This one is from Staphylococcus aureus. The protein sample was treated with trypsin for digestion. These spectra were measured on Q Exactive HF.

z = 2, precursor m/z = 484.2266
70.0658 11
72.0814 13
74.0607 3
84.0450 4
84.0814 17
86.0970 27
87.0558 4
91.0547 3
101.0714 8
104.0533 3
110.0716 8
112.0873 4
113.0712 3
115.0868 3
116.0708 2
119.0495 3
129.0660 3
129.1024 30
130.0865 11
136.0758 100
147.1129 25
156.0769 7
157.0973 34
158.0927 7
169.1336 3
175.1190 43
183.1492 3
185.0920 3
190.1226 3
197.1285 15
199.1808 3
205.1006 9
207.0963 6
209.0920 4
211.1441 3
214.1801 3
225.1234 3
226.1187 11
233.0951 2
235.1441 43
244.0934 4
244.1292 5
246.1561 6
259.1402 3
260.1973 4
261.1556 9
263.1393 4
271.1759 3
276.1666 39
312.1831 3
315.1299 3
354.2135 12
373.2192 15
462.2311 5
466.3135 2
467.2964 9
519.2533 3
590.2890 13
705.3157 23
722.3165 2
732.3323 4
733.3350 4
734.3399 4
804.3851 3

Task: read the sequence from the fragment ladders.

The neutral mass is 966.439 Da for the 2+ precursor at m/z 484.2266.

y ladder (C-terminus first), start = water + proton (19.018):
y1 175.1190: +156.1012 = R
y2 276.1666: +101.0476 = T
y4 519.2533: +243.0867 = perhaps D + Q, or E + N, or G + W (order unknown)
y5 590.2890: +71.0357 = A
y6 705.3157: +115.0267 = D
y7 804.3851: +99.0694 = V
Delta mass, final y ion to intact peptide (MH+): 163.06 = Y

Sequence with mass gaps: YVDA[243.0867 Da]TR.

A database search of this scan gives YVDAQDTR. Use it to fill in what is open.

QD accounts for the 243.0867 gap (calc. 243.086).
Whole peptide: calculated 966.441 Da, measured 966.439.

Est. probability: 0.99
Marked peaks: 72.0814 [imm. V], 74.0607 [imm. T], 84.0450 [imm. Q-NH3], 101.0714 [imm. Q], 112.0873 [imm. R-NH3], 136.0758 [imm. Y], 158.0927 [y1-NH3+], 175.1190 [y1+], 235.1441 [a2+], 244.0934 [QD internal], 259.1402 [y2-NH3+], 263.1393 [b2+], 276.1666 [y2+], 315.1299 [DAQ internal], 519.2533 [y4+], 590.2890 [y5+], 705.3157 [y6+], 804.3851 [y7+]